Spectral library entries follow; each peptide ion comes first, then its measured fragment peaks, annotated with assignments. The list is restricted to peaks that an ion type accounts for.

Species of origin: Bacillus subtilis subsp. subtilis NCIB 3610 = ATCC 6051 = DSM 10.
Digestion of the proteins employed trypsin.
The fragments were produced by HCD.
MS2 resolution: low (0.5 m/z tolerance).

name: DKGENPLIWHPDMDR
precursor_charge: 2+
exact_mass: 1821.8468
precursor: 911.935
Mz: [226.10, 244.01, 301.25, 412.11, 421.28, 430.08, 527.11, 544.09, 624.19, 633.19, 634.09, 754.42, 770.31, 790.38, 867.36, 903.15, 956.29, 957.37, 1053.35, 1069.26]
y: [21.6, 17.9, 14.9, 11.2, 47.5, 15.1, 12.1, 17.2, 10.9, 69.8, 16.6, 17.7, 39.9, 14.4, 14.9, 100.0, 70.2, 14.9, 14.1, 15.7]
label: ["b2-18", "b2", "b3", "b4-18", "y3", "b4", "b5-17", "b5", "b6-17", "y5", "y5 iso1", "b7", "y6", "y13(2+)", "b8", "precursor-18(2+)", "y7", "y7 iso1", "b9", "y8"]
How sure: 99%

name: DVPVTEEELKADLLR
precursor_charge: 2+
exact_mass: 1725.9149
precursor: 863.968
Mz: [215.15, 288.19, 312.17, 401.30, 402.13, 411.18, 516.15, 543.89, 587.24, 658.86, 708.47, 715.37, 716.42, 748.05, 756.99, 770.28, 806.65, 811.50, 828.44, 829.52, 957.57, 958.72, 1086.57, 1122.46, 1197.55]
y: [5.1, 3.1, 10.6, 17.0, 2.2, 2.9, 6.1, 3.4, 11.7, 24.7, 8.1, 15.9, 2.2, 10.4, 100.0, 2.1, 2.6, 3.8, 10.7, 3.3, 13.0, 2.0, 14.6, 4.3, 2.3]
label: ["b2", "y2", "b3", "y3", "y3 iso1", "b4", "y4", "y9(2+)", "y5", "y11(2+)", "y12(2+)", "y6", "y6 iso1", "y13-18(2+)", "y13(2+)", "b7", "y14(2+)", "y7-17", "y7", "y7 iso1", "y8", "y8 iso1", "y9", "b10-18", "y10-18"]
How sure: 99%

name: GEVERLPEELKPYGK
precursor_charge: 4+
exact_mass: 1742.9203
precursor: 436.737
Mz: [204.06, 367.15, 432.33, 446.16, 464.13, 465.17, 487.12, 520.14, 530.93, 571.26, 592.23, 705.23, 730.04, 834.36]
y: [23.7, 14.2, 8.7, 11.0, 89.3, 18.7, 41.6, 100.0, 27.2, 11.5, 17.3, 9.2, 16.0, 8.7]
label: ["y2", "y3", "precursor-18(4+)", "y4-18", "y4", "y4 iso1", "y12(3+)", "b9(2+) or y13(3+)", "y9(2+)", "b5", "y5", "y6", "y12(2+)", "y7"]
How sure: 99%

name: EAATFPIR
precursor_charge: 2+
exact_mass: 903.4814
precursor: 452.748
Mz: [201.10, 244.15, 254.13, 271.14, 272.13, 288.17, 355.17, 356.15, 367.18, 368.19, 369.20, 385.23, 386.18, 532.29, 533.36, 633.26, 634.24, 686.34, 704.28, 705.28]
y: [8.9, 2.9, 8.1, 3.1, 2.9, 5.2, 14.4, 3.1, 3.2, 12.6, 2.7, 100.0, 11.3, 51.7, 6.4, 33.8, 8.1, 4.8, 31.7, 8.0]
label: ["b2", "a3", "b3-18", "y2-17", "b3", "y2", "b4-18", "b4-18 iso1", "y3-18", "y3-17", "y3-17 iso1", "y3", "y3 iso1", "y4", "y4 iso1", "y5", "y5 iso1", "y6-18", "y6", "y6 iso1"]
How sure: 99%